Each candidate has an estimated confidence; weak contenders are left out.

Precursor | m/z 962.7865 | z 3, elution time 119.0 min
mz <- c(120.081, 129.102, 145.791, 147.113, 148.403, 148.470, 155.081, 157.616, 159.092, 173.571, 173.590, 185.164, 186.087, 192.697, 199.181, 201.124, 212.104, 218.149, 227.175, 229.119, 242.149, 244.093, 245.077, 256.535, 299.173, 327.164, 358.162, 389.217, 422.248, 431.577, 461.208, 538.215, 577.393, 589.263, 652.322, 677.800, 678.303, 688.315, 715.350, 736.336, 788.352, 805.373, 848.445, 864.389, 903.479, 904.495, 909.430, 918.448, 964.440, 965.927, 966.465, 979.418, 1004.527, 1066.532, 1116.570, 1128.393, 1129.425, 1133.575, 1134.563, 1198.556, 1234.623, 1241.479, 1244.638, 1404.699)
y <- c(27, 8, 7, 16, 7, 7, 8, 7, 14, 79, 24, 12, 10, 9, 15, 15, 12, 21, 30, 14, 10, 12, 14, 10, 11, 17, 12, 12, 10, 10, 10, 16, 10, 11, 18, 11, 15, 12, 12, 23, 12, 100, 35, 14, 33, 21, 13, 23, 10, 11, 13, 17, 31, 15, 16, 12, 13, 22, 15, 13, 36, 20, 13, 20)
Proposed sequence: FDPTQFQDC(mmts)IIQGLTETGTDLEAVAK 99%
Mods: methylthio (MMTS) blocking on C9 | Calculated monoisotopic mass: 2885.3463 Da | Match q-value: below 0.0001 | Species: Mus musculus
Matched peaks:
- 120.08: imm. F
- 129.10: y1-H2O
- 147.11: y1
- 201.12: y2-NH3
- 218.15: y2
- 242.15: internal AVA
- 299.17: internal IQG
- 327.16: internal PTQ
- 358.16: internal DLE
- 461.21: b4
- 589.26: b5
- 736.34: b6
- 864.39: b7
- 903.48: y9
- 979.42: b8
- 1004.53: y10
- 1128.39: b9
- 1133.58: y11
- 1234.62: y12
- 1241.48: b10
- 1404.70: y14

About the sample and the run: Sample from Mus musculus. Recorded for this sample: material: lacrimal gland; strain: BALB/c; health: healthy control; time: 38 weeks of age; extract: urea lysate, S-Trap tryptic digest. Proteins were proteolysed with trypsin. Acquired on Orbitrap Fusion ETD with HCD.